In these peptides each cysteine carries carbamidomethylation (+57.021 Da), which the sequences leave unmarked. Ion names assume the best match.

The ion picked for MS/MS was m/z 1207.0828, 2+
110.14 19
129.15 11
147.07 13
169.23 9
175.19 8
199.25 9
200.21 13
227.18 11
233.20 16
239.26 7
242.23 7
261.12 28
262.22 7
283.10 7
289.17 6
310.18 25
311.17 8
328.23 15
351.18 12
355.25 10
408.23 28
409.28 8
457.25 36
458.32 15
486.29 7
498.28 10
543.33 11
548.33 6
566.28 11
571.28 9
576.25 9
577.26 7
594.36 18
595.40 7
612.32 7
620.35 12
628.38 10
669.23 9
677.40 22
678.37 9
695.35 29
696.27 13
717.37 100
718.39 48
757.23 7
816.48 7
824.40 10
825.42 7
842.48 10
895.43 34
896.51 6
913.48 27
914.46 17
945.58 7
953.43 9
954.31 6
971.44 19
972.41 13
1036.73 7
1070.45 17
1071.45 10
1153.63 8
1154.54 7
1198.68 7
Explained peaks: y5 = 717.37, y5 iso1 = 718.39, y3 or b4 = 457.25, y7-H2O = 895.43, b6 = 695.35, y7 = 913.48, y2 = 310.18, b6-H2O or b12-H2O++ = 677.40, Imm-H = 110.14, b8 = 971.44, b5 = 594.36, b9 = 1070.45, y7 iso1 = 914.46, y1 = 147.07, b6 iso1 = 696.27, b8 iso1 = 972.41, y4 = 620.35, y1-H2O = 129.15, b2 = 227.18, a5 = 566.28, b7 = 842.48, b7-H2O = 824.40, b9 iso1 = 1071.45, a2 = 199.25, b5-H2O = 576.25, b8-H2O = 953.43, b10-H2O = 1153.63, b5 iso1 = 595.40, y17++ = 1036.73, y6 = 816.48, b8-H2O iso1 = 954.31
Best match: [Acetyl]-ALDDHTFEVTLSEPVPYFYK - 85%
Theoretical neutral mass: 2412.1525 Da; Error: -0.6 ppm; Neutral mass: 2412.151 Da; Residues whose order the peaks leave open: A1-L2, D4-H5, T10-E13, Y17-F18

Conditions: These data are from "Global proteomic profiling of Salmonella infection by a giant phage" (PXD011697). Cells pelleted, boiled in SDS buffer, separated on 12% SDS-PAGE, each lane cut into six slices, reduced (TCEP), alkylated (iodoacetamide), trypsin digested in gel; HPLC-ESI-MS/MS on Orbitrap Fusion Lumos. Recorded for this sample: organism: Salmonella enterica serovar Typhimurium; material: cells; medium: M9CA medium with glucose. Digest: trypsin. The instrument used was Orbitrap Fusion Lumos. Fragment m/z values are accurate only to about 0.5.